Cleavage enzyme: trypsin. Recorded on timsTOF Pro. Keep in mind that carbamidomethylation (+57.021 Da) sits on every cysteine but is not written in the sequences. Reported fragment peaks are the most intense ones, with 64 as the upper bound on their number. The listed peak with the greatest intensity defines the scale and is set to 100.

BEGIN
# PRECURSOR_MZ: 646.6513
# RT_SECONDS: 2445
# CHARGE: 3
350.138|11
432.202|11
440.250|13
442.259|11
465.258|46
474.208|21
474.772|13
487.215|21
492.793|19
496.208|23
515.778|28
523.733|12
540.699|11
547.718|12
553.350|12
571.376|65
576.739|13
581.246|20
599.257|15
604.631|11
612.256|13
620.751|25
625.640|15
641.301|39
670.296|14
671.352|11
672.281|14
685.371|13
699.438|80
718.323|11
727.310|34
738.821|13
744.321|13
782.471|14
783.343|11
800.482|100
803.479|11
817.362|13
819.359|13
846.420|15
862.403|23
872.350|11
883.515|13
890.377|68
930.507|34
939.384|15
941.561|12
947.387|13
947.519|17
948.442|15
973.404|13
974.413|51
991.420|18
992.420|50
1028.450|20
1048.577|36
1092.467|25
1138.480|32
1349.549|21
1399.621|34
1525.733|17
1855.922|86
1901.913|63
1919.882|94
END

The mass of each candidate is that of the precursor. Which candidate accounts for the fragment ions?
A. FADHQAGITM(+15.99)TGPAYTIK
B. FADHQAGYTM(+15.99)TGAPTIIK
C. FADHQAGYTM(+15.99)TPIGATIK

B
How many b and y ions does each candidate match? 3 for A, 13 for B and 11 for C.

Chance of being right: 99%
Assigned peaks: internal TM(+15.99)T = 350.138, y9-H2O++ = 465.258, b9-H2O++ = 487.215, b9++ = 496.208, y10-H2O++ = 515.778, y5+ = 571.376, b5-H2O+ = 581.246, b5+ = 599.257, b6+ = 670.296, y7+ = 699.438, b7+ = 727.310, y8-H2O+ = 782.471, b15++ = 783.343, y8+ = 800.482, b8+ = 890.377, y9-NH3+ = 930.507, y9+ = 947.519, b9-H2O+ = 973.404, b9-NH3+ = 974.413, b9+ = 991.420, y10+ = 1048.577, b10+ = 1138.480, b13-H2O+ = 1349.549